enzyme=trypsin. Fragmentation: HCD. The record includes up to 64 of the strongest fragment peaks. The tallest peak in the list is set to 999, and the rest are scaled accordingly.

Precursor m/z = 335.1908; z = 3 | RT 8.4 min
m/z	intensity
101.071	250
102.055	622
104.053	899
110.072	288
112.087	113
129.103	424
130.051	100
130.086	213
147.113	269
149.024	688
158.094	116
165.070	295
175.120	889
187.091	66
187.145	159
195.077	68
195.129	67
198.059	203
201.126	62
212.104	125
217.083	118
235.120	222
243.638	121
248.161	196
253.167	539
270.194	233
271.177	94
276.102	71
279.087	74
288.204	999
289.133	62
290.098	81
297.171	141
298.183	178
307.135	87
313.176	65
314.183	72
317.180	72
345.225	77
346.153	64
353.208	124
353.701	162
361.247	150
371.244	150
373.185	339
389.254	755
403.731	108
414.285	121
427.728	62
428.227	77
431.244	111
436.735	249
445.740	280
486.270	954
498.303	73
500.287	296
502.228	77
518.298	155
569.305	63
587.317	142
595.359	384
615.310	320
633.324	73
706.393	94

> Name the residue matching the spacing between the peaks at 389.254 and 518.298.
They sit 129.044 apart, and that matches glutamate (E) (residue mass 129.043).

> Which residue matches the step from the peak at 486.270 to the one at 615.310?
The separation is 129.040, consistent with glutamate (E) at residue mass 129.043.

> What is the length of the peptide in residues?
The peptide is 8 residues long.

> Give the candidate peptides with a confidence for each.
#1 LRTDETLR, secure

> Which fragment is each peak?
102.055,immonium E
112.087,immonium R-17
158.094,y1-17
175.120,y1
195.129,y3^2
217.083,internal TD
243.638,b4^2
253.167,b2-17
270.194,b2
271.177,y2-17
288.204,y2
371.244,b3
373.185,internal RTD
389.254,y3
436.735,y7-18^2
445.740,y7^2
486.270,b4
500.287,y4-18
502.228,internal RTDE
518.298,y4
587.317,a5
615.310,b5
633.324,y5